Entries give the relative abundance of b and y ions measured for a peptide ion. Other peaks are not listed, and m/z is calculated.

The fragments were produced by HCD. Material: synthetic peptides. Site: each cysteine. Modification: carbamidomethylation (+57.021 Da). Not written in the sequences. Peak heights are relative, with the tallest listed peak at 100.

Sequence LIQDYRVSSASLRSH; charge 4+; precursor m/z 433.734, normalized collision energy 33
156.08	97	y1
227.18	20	b2
243.11	11	y2
256.65	8	y4²⁺
300.17	25	y5²⁺
335.69	16	y6²⁺
379.20	9	y7²⁺
399.21	17	y3
421.56	57	y11³⁺
422.72	7	y8²⁺
459.90	14	y12³⁺
470.26	1	b4
472.25	4	y9²⁺
502.59	8	y13³⁺
512.29	29	y4
550.30	8	y10²⁺
599.33	75	y5
631.83	100	y11²⁺
633.32	3	b5
670.36	29	y6
689.35	84	y12²⁺
753.38	61	y13²⁺
757.40	20	y7
844.43	12	y8
943.50	3	y9

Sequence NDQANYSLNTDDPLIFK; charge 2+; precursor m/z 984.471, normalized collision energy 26
147.11	12	y1
230.08	17	b2
294.18	74	y2
358.14	66	b3
407.27	20	y3
429.17	51	b4
520.35	3	y4
543.22	21	b5
617.40	100	y5
706.28	37	b6
732.43	18	y6
770.39	2	y13²⁺
793.31	6	b7
847.46	13	y7
869.94	2	y15²⁺
906.40	5	b8
948.50	22	y8
1020.44	3	b9
1062.55	46	y9
1121.49	2	b10
1175.63	30	y10
1262.66	75	y11
1351.54	3	b12
1425.73	26	y12
1539.77	27	y13
1561.68	2	b14
1610.81	16	y14
1674.76	2	b15

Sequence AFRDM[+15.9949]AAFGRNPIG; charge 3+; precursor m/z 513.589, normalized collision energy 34
245.62	1	b4²⁺
286.18	2	y3
319.14	5	b5²⁺
354.66	6	b6²⁺
390.18	2	b7²⁺
400.22	1	y4
490.24	3	b4
570.27	8	b10²⁺
627.30	100	b11²⁺
637.28	8	b5
675.82	1	b12²⁺
708.31	14	b6
760.41	23	y7
779.35	6	b7
831.45	3	y8

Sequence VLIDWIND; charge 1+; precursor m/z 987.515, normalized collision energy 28
213.16	29	b2
248.09	14	y2
326.24	10	b3
361.17	10	y3
441.27	37	b4
547.25	10	y4
627.35	100	b5
662.28	3	y5
740.43	27	b6
854.48	5	b7

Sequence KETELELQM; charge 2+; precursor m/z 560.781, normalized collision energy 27
150.06	45	y1
258.14	5	b2
278.12	18	y2
359.19	4	b3
365.68	6	b6²⁺
391.20	6	y3
422.23	8	b7²⁺
486.26	1	b8²⁺
488.24	7	b4
520.24	1	y4
601.32	21	b5
730.36	100	b6
843.45	61	b7
971.50	37	b8

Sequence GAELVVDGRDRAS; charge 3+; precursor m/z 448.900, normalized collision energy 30
106.05	3	y1
129.07	21	b2
258.11	22	b3
331.17	56	y6²⁺
333.19	7	y3
371.19	5	b4
388.69	13	y7²⁺
438.22	48	y8²⁺
448.22	2	y4
487.75	94	y9²⁺
544.30	100	y10²⁺
584.81	2	b11²⁺
608.82	42	y11²⁺
661.34	2	y6

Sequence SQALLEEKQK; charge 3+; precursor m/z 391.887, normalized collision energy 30
147.11	20	y1
216.10	63	b2
266.66	5	y4²⁺
275.17	21	y2
287.14	19	b3
331.18	5	y5²⁺
387.72	59	y6²⁺
400.22	2	b4
403.27	28	y3
444.26	27	y7²⁺
479.78	25	y8²⁺
532.31	49	y4
661.35	90	y5
774.44	100	y6
887.52	7	y7